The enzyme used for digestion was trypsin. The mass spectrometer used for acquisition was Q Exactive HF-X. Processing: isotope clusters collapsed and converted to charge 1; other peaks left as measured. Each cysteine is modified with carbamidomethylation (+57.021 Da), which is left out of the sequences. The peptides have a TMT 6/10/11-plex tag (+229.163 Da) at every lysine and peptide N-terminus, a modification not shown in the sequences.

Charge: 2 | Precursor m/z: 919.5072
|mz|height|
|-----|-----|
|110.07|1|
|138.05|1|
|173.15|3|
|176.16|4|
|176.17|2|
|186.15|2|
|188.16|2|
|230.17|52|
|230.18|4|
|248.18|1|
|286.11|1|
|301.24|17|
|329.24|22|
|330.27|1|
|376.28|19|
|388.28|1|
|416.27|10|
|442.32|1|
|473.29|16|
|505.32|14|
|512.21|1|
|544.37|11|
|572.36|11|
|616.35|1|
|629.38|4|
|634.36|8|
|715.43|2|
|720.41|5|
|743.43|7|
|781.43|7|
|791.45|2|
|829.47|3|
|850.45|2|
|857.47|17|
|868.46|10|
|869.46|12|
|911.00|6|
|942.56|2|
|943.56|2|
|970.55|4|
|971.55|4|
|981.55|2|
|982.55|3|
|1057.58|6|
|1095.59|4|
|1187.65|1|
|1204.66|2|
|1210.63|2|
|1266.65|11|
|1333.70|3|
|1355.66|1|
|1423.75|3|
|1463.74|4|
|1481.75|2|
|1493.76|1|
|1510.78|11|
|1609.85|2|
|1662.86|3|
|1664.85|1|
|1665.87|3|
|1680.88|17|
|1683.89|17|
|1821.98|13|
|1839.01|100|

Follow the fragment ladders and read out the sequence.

Charge 2+ and m/z 919.5072 put the neutral mass of the precursor at 1837.000 Da.

y series, C-terminal end first, starting from the mass of water plus a proton (19.018):
y1 376.28: +357.26 = K(+229.16)
y2 505.32: +129.04 = E
y3 634.36: +129.04 = E
y4 781.43: +147.07 = F
y5 868.46: +87.03 = S
y6 981.55: +113.09 = L/I
y7 1095.59: +114.04 = N
y9 1266.65: +171.06 = a gap that may be G + N (this step gives no order)
Beyond the last y ion, up to the whole peptide (MH+): 571.36 = a gap that may be R + W, after taking off the terminal +229.16 (this step gives no order)

From the N-terminus, the b series, with one proton (1.007) as its origin:
b1 329.24: +328.23 = V with the terminal +229.16
b2 416.27: +87.03 = S
b3 473.29: +57.02 = G
b4 572.36: +99.07 = V
b5 629.38: +57.02 = G
b6 743.43: +114.05 = N
b7 857.47: +114.04 = N
b8 970.55: +113.08 = L/I
b9 1057.58: +87.03 = S
b10 1204.66: +147.08 = F
b11 1333.70: +129.04 = E
Gap between the last b ion and the whole peptide (MH+, less water): 486.30 = a gap that may be E + K(+229.16) (this step gives no order)

The matching sequence is VSGVGNNISFEEK, which has a calculated mass of 1836.999 Da. These steps cannot tell L from I.

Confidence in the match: high, 99%
Labelled peaks: cleaved tag at 230.17 | internal GNN at 286.11 | a1+ at 301.24 | b1+ at 329.24 | y1+ at 376.28 | a2+ at 388.28 | b2+ at 416.27 | b3+ at 473.29 | y2+ at 505.32 | a4+ at 544.37 | b4+ at 572.36 | y3-H2O+ at 616.35 | b5+ at 629.38 | y3+ at 634.36 | a6+ at 715.43 | b6+ at 743.43 | y4+ at 781.43 | a7+ at 829.47 | y5-H2O+ at 850.45 | b7+ at 857.47 | y5+ at 868.46 | prec-NH3++ at 911.00 | a8+ at 942.56 | a8+ iso1 at 943.56 | b8+ at 970.55 | b8+ iso1 at 971.55 | y6+ at 981.55 | y6+ iso1 at 982.55 | b9+ at 1057.58 | y7+ at 1095.59 | b10+ at 1204.66 | y9+ at 1266.65 | b11+ at 1333.70